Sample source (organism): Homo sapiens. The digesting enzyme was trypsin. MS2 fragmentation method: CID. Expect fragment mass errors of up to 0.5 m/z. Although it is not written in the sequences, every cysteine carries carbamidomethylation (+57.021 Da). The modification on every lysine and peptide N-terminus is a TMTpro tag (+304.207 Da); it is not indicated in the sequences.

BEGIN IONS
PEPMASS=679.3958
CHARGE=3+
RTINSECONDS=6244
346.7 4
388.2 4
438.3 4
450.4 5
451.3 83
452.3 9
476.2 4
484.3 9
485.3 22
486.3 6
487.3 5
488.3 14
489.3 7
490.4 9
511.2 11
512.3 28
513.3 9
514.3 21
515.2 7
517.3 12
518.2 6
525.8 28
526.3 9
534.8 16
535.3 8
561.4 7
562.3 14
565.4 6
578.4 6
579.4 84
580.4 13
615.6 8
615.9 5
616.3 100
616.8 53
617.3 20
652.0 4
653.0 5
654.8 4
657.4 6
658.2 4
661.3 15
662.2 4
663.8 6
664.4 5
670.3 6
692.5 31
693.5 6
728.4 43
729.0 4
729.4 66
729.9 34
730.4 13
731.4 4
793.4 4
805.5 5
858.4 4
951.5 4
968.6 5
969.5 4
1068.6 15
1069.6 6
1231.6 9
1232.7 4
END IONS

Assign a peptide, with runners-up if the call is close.
M[Oxidation]LYPGSVYLLQK
Reliability: almost certain, 99%

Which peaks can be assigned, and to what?
451.3 is y(1), 579.4 is y(2), 692.5 is y(3), 346.7 is y(3)++, 805.5 is y(4), 968.6 is y(5), 654.8 is y(9)++, 565.4 is b(2), 728.4 is b(3), 485.3 is b(6)++, 1068.6 is b(7), 1231.6 is b(8), 616.3 is b(8)++, 729.4 is b(10)++, 561.4 is y(2)-H2O, 562.3 is y(2)-NH3, 663.8 is b(9)-H2O++, 525.8 is b(7)-H2O++ or y(6)-NH3++, 534.8 is b(7)++ or y(6)++, 580.4 is y(2) 13C, 693.5 is y(3) 13C, 1069.6 is b(7) 13C, 1232.7 is b(8) 13C

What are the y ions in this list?
y1, y2, y3, y4, y5 and y9.

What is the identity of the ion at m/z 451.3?
The ion y(1) accounts for m/z 451.3: the last residue (K), charge 1+.